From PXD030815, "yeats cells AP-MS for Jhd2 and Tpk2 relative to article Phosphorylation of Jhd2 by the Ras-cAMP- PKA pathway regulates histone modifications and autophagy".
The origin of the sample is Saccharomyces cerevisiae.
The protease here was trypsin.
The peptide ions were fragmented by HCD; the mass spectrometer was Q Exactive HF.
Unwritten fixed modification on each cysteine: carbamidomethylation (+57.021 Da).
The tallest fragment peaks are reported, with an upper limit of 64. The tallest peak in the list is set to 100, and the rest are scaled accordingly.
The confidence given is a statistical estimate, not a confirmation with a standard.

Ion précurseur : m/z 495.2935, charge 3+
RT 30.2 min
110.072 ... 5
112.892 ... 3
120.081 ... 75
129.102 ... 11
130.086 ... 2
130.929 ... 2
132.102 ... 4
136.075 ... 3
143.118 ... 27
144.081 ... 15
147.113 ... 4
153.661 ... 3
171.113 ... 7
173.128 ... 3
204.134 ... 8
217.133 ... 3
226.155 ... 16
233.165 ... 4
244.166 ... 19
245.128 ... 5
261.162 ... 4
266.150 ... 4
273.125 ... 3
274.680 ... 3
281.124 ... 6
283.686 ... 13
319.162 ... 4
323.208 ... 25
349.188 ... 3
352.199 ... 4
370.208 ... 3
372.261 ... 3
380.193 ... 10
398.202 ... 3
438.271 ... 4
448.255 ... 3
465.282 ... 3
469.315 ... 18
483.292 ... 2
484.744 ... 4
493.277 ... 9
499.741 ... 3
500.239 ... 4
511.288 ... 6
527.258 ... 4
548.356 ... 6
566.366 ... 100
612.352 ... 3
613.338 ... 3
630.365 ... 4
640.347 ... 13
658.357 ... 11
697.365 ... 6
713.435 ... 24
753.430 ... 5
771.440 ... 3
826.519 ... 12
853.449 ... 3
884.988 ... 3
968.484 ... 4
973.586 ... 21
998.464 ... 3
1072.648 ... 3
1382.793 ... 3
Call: LGGPSVFIFPPKPK
Probability correct: 99%
PTMs: none
Elemental formula: C74H114N16O16
Theoretical neutral mass: 1482.8599 Da
Cleavages seen: 10 of 13
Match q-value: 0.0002
Observed mass: 1482.859 Da
Specificity: one end was not made by the enzyme
Order not fixed by the main ion series: L1-G2, G3-S5
Identified fragments: y5 at 566.37 | immonium F at 120.08 | a2 at 143.12 | internal PPK at 323.21 | y6 at 713.44 | y8 at 973.59 | y2 at 244.17 | y4 at 469.32 | y2-H2O at 226.16 | y5²⁺ at 283.69 | b7-H2O at 640.35 | y7 at 826.52 | b7 at 658.36 | y1-H2O at 129.10 | b6-H2O at 493.28 | b2 at 171.11 | b6 at 511.29 | b8-H2O at 753.43 | internal FP at 245.13 | internal FI-CO at 233.17 | a7 at 630.37 | y1 at 147.11 | internal FI at 261.16 | b8 at 771.44 | y3 at 372.26 | y9 at 1072.65 | internal FP-CO at 217.13 | a6 at 483.29 | y1-NH3 at 130.09